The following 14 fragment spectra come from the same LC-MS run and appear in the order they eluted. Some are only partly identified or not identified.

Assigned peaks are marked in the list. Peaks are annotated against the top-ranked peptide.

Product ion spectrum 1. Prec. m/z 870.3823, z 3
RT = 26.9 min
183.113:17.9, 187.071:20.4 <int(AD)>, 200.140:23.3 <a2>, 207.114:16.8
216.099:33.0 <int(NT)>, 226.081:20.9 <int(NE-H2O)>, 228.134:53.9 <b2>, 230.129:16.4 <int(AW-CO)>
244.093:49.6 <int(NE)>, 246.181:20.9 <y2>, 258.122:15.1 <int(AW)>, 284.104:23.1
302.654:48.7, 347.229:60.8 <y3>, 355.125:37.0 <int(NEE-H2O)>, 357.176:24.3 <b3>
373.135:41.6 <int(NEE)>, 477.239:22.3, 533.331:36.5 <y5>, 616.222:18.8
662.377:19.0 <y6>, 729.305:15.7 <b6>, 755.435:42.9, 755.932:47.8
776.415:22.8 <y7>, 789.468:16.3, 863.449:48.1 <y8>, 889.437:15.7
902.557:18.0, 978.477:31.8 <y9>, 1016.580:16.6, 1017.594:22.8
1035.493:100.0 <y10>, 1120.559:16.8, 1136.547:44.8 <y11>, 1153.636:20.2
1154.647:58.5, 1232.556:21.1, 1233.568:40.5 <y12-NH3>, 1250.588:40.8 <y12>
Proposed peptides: {"INEENEADGEAWNTGDSNESVTVK selected as M+1": "99%"}
Modified residues: none
Formula: C106H162N30O47
Explained intensity: 65%
From protein: Solute carrier family 13 (A0A0S4MJK8)
Protein positions: 176-199
Neutral mass: 2608.125 Da (M+1 peak)

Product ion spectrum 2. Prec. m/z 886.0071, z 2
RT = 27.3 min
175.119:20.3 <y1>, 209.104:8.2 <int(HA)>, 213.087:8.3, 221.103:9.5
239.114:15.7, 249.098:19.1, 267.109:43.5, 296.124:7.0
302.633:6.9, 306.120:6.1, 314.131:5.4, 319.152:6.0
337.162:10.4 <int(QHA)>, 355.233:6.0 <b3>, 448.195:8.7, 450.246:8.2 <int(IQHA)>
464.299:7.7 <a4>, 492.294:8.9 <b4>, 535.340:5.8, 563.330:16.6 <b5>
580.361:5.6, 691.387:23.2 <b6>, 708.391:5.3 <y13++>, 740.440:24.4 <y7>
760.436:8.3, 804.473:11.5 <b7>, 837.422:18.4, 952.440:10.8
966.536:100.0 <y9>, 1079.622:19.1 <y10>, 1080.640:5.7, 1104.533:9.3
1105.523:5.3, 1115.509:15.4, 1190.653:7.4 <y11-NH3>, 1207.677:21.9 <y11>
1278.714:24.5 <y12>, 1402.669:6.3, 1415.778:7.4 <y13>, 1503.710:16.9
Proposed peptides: {"LIQHAQIPEPQAAVVR selected as M+1": "90%"}
Modified residues: none
Formula: C79H132N24O22
Explained intensity: 58%
From protein: Syntaxin binding protein 1 (EmuJ_000380500, A0A068Y2M2)
Protein positions: 338-353
Neutral mass: 1770.000 Da (M+1 peak)

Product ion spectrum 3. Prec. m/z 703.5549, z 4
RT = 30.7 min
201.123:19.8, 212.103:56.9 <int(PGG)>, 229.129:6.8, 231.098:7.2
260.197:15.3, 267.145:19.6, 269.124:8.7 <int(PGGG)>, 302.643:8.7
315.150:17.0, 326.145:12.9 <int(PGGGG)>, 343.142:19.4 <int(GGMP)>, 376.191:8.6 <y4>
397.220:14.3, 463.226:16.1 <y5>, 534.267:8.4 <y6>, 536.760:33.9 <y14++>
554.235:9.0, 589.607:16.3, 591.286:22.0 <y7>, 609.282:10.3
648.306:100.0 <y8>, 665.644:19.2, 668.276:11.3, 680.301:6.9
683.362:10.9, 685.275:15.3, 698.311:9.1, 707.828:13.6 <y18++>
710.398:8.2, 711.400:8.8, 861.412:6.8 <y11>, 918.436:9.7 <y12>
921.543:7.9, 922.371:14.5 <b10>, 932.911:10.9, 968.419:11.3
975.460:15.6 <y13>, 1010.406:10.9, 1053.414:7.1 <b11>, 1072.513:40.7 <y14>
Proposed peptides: {"MYQEAGGAGGMPGGMPGGMPGGGGVGGASSGGR selected as M+2": "90%"}
Modified residues: none
Formula: C112H177N37O40S4
Explained intensity: 59%
From protein: Heat shock 70 kDa protein 4 (EmuJ_001085400, A0A068YEZ5)
Protein positions: 611-643
Neutral mass: 2810.190 Da (M+2 peak)

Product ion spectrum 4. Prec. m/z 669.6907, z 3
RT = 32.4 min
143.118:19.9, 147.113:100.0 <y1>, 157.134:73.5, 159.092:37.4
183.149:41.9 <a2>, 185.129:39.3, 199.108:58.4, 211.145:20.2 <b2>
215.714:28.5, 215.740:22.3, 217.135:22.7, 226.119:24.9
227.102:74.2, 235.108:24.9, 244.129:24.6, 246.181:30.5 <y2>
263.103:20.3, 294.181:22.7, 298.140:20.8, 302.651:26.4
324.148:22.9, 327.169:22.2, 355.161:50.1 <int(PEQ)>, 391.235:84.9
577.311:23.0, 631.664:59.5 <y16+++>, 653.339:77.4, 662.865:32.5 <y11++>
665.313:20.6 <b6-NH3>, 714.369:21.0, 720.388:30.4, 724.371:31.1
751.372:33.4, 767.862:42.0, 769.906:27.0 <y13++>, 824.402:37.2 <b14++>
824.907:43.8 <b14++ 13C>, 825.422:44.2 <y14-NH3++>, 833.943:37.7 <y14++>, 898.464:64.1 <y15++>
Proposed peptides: {"LPEQVDSILHRDDEIVK selected as M+1": "99%"}
Modified residues: none
Formula: C87H144N24O30
Explained intensity: 40%
From protein: glutamine--fructose-6-phosphate transaminase (isomerizing) (EmuJ_000097800, A0A087VYF2)
Protein positions: 538-554
Neutral mass: 2006.050 Da (M+1 peak)

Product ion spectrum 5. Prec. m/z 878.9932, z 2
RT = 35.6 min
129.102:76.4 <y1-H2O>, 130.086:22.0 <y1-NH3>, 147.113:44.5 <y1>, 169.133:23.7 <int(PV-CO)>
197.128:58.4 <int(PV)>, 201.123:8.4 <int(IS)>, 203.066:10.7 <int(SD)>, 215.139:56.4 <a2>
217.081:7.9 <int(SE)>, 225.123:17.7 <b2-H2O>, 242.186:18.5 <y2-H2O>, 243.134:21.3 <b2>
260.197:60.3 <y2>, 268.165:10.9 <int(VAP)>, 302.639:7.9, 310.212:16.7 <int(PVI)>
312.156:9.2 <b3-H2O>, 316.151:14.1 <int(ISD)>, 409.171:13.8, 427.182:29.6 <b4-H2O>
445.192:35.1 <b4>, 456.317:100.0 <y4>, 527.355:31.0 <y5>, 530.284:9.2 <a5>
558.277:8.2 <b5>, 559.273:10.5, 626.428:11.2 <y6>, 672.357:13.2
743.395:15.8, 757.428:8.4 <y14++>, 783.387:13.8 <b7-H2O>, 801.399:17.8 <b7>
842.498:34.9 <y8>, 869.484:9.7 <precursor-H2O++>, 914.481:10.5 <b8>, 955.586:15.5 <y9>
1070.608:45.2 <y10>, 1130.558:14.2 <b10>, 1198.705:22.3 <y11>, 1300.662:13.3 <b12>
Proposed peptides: {"EISDLKDISEVAPVIK selected as M+1": "99%"}
Modified residues: none
Formula: C78H134N18O27
Explained intensity: 94%
From protein: T-complex protein 1 subunit theta (EmuJ_000683800, A0A068YAT9)
Protein positions: 150-165
Neutral mass: 1755.972 Da (M+1 peak)

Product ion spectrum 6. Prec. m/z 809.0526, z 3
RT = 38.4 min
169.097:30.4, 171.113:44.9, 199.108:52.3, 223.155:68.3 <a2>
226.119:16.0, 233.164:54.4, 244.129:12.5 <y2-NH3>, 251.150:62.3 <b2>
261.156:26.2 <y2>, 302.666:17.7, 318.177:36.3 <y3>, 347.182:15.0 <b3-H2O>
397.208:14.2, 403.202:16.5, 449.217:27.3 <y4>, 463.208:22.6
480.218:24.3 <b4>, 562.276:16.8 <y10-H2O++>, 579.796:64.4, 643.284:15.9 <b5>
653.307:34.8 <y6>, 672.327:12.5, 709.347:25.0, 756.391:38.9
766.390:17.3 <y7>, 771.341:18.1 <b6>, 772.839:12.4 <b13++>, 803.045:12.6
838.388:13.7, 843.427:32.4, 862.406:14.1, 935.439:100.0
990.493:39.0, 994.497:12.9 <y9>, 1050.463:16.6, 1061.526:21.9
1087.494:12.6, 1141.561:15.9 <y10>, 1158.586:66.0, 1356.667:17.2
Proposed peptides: {"HLNDYQNGPDKFDLLGFMGNK selected as M+2": "75%", "HLNDYQN[Deamidated]GPDKFDLLGFMGNK selected as M+1": "20%"}
The 1 Da shift has two readings: isotope or deamidation.
From protein: MICOS complex subunit MIC60 (EmuJ_000851600, A0A068Y803)
Protein positions: 98-118
Neutral mass: 2424.136 Da (M+2 peak)

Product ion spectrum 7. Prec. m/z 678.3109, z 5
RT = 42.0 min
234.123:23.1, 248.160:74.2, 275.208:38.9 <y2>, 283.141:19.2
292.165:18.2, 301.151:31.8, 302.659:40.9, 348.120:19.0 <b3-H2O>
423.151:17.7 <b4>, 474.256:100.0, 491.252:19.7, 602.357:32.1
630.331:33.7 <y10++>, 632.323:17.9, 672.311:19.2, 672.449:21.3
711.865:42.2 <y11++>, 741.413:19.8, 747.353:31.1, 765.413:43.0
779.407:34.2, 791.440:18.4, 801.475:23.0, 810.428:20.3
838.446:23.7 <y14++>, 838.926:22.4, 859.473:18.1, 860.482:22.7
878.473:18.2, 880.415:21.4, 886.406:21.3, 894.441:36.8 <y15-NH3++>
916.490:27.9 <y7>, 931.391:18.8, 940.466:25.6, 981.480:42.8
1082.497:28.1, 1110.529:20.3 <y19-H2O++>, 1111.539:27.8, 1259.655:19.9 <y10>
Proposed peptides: {"DSYGVC[Carbamidomethyl]AMHQSQSMEGPVYTEIHELFDKK selected as M+1": "60%"}
Neutral mass: 3386.518 Da (M+1 peak)

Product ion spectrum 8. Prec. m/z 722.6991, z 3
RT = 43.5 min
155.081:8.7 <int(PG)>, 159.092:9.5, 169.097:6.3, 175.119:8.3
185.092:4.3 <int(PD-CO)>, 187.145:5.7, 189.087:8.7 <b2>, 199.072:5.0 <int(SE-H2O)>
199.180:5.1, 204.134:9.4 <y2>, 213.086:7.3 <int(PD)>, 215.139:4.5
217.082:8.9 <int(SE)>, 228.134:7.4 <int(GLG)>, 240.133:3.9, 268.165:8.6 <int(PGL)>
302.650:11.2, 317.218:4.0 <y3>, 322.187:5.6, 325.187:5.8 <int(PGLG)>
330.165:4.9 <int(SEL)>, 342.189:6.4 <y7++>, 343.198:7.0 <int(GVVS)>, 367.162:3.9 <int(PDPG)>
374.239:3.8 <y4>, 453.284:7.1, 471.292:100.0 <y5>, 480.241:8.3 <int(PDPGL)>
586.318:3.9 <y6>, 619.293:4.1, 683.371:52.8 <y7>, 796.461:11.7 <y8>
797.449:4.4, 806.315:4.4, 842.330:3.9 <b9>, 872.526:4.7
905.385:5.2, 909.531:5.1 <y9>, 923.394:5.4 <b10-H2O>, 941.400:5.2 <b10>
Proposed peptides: {"STGSTMGYGVVSELLPDPGLGK selected as M+1": "99%"}
Modified residues: none
Formula: C94H153N23O33S
Explained intensity: 77%
From protein: Elongation factor Tu (EmuJ_000102600, A0A087VY79)
Protein positions: 417-438
Neutral mass: 2165.075 Da (M+1 peak)

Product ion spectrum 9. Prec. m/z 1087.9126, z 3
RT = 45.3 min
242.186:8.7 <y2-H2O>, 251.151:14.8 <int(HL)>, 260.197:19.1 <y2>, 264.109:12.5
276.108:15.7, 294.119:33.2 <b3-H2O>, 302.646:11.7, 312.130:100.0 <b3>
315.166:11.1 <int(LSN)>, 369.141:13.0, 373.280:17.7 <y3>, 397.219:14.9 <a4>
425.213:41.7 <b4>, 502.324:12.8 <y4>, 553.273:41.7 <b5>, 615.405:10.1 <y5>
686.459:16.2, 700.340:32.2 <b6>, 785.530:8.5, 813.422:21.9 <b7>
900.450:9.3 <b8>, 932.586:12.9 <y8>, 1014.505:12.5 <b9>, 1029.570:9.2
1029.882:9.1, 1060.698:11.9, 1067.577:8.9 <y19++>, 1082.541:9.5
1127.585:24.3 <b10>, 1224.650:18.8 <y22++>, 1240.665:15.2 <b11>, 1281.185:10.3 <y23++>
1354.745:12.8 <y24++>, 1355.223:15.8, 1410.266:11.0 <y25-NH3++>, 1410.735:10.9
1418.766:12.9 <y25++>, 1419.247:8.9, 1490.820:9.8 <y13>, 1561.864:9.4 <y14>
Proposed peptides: {"SSHLQFLSNILKDSEASNNDKFVALELLK selected as M+1": "99%"}
Modified residues: none
Formula: C145H234N38O47
Explained intensity: 78%
From protein: fumarate hydratase (EmuJ_000256500, A0A087W2H9)
Protein positions: 87-115
Neutral mass: 3260.716 Da (M+1 peak)

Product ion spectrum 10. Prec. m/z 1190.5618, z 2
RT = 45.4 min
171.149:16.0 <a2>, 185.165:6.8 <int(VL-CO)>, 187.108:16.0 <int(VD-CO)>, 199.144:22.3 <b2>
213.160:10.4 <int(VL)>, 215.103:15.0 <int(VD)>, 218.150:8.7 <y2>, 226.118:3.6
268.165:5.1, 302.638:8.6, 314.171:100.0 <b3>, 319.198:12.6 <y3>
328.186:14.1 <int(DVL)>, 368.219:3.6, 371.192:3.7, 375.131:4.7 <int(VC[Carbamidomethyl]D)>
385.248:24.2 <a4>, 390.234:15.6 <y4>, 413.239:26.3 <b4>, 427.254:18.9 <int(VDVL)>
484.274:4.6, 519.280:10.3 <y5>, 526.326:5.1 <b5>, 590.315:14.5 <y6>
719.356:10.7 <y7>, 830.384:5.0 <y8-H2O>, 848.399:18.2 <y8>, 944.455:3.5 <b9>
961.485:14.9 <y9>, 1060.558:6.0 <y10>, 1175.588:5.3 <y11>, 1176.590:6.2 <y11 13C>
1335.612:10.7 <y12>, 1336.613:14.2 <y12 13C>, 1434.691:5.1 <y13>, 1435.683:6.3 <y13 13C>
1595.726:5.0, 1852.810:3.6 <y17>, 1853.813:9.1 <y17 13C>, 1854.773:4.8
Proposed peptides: {"VVDVLGSNC[Carbamidomethyl]VC[Carbamidomethyl]DVIEEAEATAK selected as M+2": "70%", "VVDVLGSN[Deamidated]C[Carbamidomethyl]VC[Carbamidomethyl]DVIEEAEATAK selected as M+1": "25%"}
The 1 Da shift has two readings: isotope or deamidation.
From protein: Fatty acid amide hydrolase 1 (EmuJ_000743700, A0A068YC55)
Protein positions: 111-132
Neutral mass: 2379.109 Da (M+2 peak)

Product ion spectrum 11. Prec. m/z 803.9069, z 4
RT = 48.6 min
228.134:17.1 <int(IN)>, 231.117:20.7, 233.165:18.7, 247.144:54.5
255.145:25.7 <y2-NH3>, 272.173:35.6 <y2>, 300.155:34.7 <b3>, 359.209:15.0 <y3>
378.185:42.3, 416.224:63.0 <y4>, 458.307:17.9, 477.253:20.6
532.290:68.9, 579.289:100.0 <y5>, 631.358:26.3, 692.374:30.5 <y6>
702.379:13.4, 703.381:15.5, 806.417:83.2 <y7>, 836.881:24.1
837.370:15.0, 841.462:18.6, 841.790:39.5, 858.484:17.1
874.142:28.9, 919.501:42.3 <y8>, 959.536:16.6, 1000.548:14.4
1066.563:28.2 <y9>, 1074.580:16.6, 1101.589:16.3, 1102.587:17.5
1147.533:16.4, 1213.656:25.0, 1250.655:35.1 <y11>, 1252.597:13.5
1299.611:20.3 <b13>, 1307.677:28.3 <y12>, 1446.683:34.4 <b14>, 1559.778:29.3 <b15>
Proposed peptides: {"IADISALRDGDDGFLPTFGPSFINLYGSPR selected as M+1": "90%"}
Modified residues: none
Formula: C146H219N37O45
Explained intensity: 52%
From protein: Myoferlin (EmuJ_000825200, A0A068YBK7)
Protein positions: 451-480
Neutral mass: 3211.598 Da (M+1 peak)

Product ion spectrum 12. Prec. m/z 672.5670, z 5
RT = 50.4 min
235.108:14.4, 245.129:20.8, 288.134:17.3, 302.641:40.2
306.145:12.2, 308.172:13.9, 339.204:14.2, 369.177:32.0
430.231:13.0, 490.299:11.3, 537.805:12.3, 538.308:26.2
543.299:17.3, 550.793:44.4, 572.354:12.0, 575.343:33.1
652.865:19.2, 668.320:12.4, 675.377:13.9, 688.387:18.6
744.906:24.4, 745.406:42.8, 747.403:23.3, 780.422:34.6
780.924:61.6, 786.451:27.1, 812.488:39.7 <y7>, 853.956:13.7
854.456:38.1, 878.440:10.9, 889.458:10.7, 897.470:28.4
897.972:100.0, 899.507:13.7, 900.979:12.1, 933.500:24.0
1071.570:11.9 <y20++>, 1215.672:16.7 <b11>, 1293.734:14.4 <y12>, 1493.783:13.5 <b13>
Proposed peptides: {"SVVLRPFITSDFMTGLPAMPGVDLPLQVVEK selected as M+2": "60%"}
Neutral mass: 3357.799 Da (M+2 peak)

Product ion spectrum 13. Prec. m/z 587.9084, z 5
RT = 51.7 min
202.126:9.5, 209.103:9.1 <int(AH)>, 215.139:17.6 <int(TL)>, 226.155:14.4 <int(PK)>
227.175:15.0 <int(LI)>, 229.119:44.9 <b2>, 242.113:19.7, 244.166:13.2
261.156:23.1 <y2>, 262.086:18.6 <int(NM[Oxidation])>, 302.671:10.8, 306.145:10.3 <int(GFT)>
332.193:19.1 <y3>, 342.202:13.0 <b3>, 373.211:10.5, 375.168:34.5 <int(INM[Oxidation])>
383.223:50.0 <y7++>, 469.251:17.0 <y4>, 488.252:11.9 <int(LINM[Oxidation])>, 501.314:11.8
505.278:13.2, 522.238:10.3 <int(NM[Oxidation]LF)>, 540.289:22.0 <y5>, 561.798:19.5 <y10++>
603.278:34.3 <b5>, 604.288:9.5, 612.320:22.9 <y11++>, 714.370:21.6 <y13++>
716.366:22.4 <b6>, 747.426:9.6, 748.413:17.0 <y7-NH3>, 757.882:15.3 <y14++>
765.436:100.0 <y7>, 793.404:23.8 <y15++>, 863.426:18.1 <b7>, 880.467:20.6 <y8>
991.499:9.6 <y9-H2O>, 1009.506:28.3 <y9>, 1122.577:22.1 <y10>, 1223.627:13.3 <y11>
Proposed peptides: {"DLINM[Oxidation]LFSTALLASGFTLEDPKAHANK selected as M+2": "99%"}
Modified residues: oxidation on M5
Formula: C131H209N33O41S
Explained intensity: 87%
From protein: Heat shock protein 90 (EmuJ_000008700, A0A087VWA8)
Protein positions: 142-168
Neutral mass: 2934.506 Da (M+2 peak)

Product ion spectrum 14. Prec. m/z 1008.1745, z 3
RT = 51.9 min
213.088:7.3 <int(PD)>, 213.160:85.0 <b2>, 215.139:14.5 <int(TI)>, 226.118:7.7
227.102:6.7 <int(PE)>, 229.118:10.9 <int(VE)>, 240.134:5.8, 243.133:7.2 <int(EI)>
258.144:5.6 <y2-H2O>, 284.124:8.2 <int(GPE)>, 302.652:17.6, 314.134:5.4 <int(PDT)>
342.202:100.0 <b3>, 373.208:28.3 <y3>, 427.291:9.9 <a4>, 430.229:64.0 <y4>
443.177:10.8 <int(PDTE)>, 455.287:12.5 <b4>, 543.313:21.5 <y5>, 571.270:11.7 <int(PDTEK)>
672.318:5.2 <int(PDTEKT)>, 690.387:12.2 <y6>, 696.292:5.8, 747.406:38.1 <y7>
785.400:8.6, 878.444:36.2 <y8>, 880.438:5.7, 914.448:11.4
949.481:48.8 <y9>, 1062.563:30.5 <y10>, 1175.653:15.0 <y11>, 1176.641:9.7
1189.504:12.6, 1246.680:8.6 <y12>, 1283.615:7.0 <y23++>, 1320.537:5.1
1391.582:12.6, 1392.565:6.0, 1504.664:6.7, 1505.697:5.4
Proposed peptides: {"LVEIPDTEKTIEC[Carbamidomethyl]DMALLAMGFLGPEK selected as M+2": "99%"}
Modified residues: carbamidomethylation on C13
Formula: C133H218N30O43S3
Explained intensity: 84%
From protein: glutamate synthase (NADH) (A0A068Y3C2)
Protein positions: 2125-2151
Neutral mass: 3021.502 Da (M+2 peak)

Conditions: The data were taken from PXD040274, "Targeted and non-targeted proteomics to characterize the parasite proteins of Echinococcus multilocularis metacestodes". The sample material stems from Echinococcus multilocularis. Conditions of this sample: material: metacestode vesicle tissue; method: nanoLC C18, Q Exactive, data-dependent label-free. Digestion protease: trypsin. Fragmentation was carried out by HCD.